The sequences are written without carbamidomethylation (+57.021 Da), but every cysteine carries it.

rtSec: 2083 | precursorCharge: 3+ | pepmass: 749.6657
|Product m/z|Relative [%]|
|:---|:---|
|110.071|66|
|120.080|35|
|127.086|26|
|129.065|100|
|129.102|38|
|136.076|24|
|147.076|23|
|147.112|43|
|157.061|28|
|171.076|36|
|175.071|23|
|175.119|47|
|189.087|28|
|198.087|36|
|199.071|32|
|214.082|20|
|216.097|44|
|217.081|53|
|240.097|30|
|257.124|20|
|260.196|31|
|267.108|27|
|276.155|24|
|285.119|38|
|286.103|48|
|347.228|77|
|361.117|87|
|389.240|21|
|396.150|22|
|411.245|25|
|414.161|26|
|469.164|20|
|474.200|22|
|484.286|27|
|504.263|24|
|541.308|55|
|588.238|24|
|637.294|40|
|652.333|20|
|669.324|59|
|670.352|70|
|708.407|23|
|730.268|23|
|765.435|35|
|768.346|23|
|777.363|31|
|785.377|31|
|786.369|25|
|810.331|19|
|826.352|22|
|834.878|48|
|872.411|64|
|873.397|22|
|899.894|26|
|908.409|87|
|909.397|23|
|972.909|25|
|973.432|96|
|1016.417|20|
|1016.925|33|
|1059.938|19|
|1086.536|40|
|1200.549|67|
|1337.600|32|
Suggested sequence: AGSSEFDSEHNLTSN(deam)EGHSLK (99%)
PTMs: deamidation on N15
Calculated monoisotopic mass: 2245.9723 Da
Precursor mass error: +1.3 ppm
Share of listed intensity explained: 58%
Bonds covered: 15 of 20
Protein's organism: Homo sapiens
Measured neutral mass: 2245.975 Da
Stretches of unproven order: A1-G2, S4-E5, S8-E9, H10-N11, L12-T13
Assigned peaks: 147.112: y1 | 260.196: y2 | 347.228: y3 | 484.286: y4 | 541.308: y5 | 670.352: y6 | 785.377: y7 | 872.411: y8 | 1086.536: y10 | 669.324: y12++ | 777.363: y14++ | 834.878: y15++ | 908.409: y16++ | 129.065: b2 | 216.097: b3 | 129.102: y1-H2O | 768.346: y7-NH3 | 899.894: y16-NH3++ | 198.087: b3-H2O | 285.119: b4-H2O | 414.161: b5-H2O | 147.076: int. SS-CO | 157.061: int. SS-H2O | 171.076: int. TS-H2O | 175.071: int. SS | 189.087: int. TS | 199.071: int. SE-H2O | 217.081: int. SE | 267.108: int. EH | 469.164: int. DSEH | 110.071: H immonium | 120.080: F immonium

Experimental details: The material is from Homo sapiens. Experimental condition: clinical group: histologically normal; time: adult; material: CD8+ T cells; extract: basic reversed-phase peptide fractionation; method: basic reversed-phase fractionation, LTQ Orbitrap Elite; fraction: 17. Cleaved with trypsin. Peptide fragmentation: HCD.